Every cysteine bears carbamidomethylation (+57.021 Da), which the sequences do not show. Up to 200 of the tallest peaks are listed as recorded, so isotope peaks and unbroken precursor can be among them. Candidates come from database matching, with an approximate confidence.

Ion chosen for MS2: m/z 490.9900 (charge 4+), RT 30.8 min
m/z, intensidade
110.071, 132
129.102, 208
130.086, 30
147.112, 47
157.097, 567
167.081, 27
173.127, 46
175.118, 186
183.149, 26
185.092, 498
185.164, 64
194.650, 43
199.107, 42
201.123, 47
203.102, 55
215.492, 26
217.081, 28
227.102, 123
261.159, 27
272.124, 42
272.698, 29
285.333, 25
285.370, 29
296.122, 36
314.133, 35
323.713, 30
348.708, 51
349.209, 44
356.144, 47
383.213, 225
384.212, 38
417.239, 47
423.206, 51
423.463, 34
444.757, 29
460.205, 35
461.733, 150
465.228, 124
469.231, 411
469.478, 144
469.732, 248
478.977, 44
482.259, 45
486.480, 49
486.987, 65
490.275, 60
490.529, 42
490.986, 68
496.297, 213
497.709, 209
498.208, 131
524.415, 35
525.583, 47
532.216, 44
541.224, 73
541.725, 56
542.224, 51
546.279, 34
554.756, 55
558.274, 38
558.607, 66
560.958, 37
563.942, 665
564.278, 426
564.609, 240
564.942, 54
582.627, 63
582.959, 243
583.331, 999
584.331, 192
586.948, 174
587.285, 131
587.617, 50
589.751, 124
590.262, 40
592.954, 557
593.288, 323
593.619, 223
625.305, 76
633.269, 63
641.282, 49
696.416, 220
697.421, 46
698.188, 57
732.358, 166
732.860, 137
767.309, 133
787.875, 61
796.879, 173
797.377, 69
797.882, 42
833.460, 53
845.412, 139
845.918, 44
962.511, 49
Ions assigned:
- 175.118: y1
- 383.213: y3
- 496.297: y4
- 583.331: y5
- 696.416: y6
- 348.708: y6²⁺
- 833.460: y7
- 417.239: y7²⁺
- 962.511: y8
- 546.279: y9²⁺
- 732.358: y12²⁺
- 796.879: y13²⁺
- 845.412: y14²⁺
- 563.942: y14³⁺
- 423.206: y14⁴⁺
- 592.954: y15³⁺
- 625.305: y16³⁺
- 469.231: y16⁴⁺
- 185.092: b2
- 272.124: b3
- 633.269: b11²⁺
- 460.205: b12³⁺
- 787.875: y13-H2O²⁺
- 167.081: b2-H2O
- 157.097: a2
- 486.480: precursor-H2O⁴⁺
- 490.986: precursor⁴⁺
- 173.127: internal IS-CO
- 199.107: internal PE-CO
- 201.123: internal IS
- 227.102: internal PE
- 296.122: internal SPE-H2O
- 314.133: internal SPE
- 356.144: internal PEE
- 110.071: immonium H
- 349.209: y6²⁺ isotope
- 469.478: y16⁴⁺ isotope
- 469.732: y16⁴⁺ 2nd isotope
- 564.278: y14³⁺ isotope
- 564.609: y14³⁺ 2nd isotope
- 564.942: y14³⁺ 3rd isotope
- 584.331: y5 isotope
- 593.288: y15³⁺ isotope
- 593.619: y15³⁺ 2nd isotope
- 697.421: y6 isotope
- 732.860: y12²⁺ isotope
- 797.377: y13²⁺ isotope
- 797.882: y13²⁺ 2nd isotope
- 845.918: y14²⁺ isotope
Putative IDs:
- SPSPEEDKEEHISLAHR - 99%
PTMs: none; Molecular formula: C82H129N25O31; Theoretical neutral mass: 1959.9286 Da; Bond coverage: 13 of 16; Protein: SH3 domain-containing kinase-binding protein 1 (SH3KBP1, Q96B97); Location: 509-525; Organism: Homo sapiens; Order taken from the database: E6-K8, A15-H16

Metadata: Organism: Homo sapiens. Peptide fragmentation: HCD.